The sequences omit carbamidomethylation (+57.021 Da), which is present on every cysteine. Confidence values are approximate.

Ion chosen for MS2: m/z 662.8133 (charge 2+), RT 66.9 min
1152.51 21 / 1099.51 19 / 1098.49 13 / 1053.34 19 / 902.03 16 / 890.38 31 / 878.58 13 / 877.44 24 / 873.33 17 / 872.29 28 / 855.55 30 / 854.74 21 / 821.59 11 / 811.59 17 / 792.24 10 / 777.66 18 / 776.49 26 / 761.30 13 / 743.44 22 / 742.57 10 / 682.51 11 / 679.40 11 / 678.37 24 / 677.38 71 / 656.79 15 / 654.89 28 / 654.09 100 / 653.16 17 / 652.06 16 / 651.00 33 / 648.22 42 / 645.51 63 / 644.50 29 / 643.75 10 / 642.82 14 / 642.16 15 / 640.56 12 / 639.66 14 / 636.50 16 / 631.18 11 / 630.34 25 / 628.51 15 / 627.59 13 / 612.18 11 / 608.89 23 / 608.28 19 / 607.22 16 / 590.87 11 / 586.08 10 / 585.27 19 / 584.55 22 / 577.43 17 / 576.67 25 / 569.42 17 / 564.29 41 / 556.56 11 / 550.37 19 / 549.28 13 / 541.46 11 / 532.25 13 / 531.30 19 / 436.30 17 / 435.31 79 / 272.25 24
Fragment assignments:
y2 +PR: 272.25
y3 +Y: 435.31
y4 +E: 564.29
y5 +L: 677.38
y6 +V: 776.49
y7 +T: 877.44
y9 +DC: 1152.51
b5: 549.28
b6 +V: 648.22
b7 +L: 761.30
b8 +E: 890.38
b6-H2O: 630.34
b8-H2O: 872.29
precursor-H2O^2+: 654.09
y3 M+1: 436.30
b6-H2O M+1: 631.18
y5 M+1: 678.37
b8-H2O M+1: 873.33
y7 M+1: 878.58
Sequences that fit:
1. TADCTVLEYPR, high
Modifications: only the fixed ones | Calculated monoisotopic mass: 1323.6129 Da | Precursor error: -0.6 ppm | Matched intensity: 44% | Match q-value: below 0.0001 | Protein's organism: Magallana gigas | Measured neutral mass: 1323.612 Da | Order not shown by the fragments: T1-A2, D3-C4, P10-R11

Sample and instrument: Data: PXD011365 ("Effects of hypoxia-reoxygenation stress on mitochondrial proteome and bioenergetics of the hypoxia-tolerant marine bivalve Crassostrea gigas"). Derived from Magallana gigas. Experimental condition: material: gill mitochondria; extract: phosphoprotein-enriched mitochondrial proteins. Proteins were proteolysed with trypsin. Fragmented by CID. The fragment scans are low resolution (about ±0.5 m/z).